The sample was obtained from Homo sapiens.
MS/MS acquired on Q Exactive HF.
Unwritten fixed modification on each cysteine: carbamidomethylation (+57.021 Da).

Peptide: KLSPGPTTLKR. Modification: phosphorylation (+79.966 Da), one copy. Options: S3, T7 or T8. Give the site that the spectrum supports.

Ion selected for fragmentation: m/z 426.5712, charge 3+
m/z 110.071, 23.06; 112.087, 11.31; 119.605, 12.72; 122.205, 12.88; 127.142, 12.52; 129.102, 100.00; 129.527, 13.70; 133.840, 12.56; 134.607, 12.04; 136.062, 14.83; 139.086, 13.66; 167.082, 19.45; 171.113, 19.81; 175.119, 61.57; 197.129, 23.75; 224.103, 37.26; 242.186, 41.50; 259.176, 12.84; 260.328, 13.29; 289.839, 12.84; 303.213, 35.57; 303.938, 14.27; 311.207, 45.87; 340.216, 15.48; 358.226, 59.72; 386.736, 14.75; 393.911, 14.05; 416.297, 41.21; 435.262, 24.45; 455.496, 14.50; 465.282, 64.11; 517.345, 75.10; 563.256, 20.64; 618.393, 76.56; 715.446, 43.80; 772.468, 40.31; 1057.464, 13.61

When tested against y6++ at 358.226, y5 at 618.393 and y6 at 715.446, the placement at S3 holds and the placement at T7 does not. Looking at y6++ at 358.226, y4 at 517.345 and y5 at 618.393, the match is with S3, not with T8. Localized to S3: KLS[+79.9663]PGPTTLKR.

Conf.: firm, 99%
Fragment assignments: 175.12 -> y1 | 303.21 -> y2 | 416.30 -> y3 | 517.35 -> y4 | 259.18 -> y4++ | 618.39 -> y5 | 715.45 -> y6 | 358.23 -> y6++ | 772.47 -> y7 | 386.74 -> y7++ | 435.26 -> y8++ | 242.19 -> b2 | 563.26 -> b5 | 311.21 -> b3-H3PO4 | 465.28 -> b5-H3PO4 | 393.91 -> precursor-H3PO4+++ | 112.09 -> imm R-NH3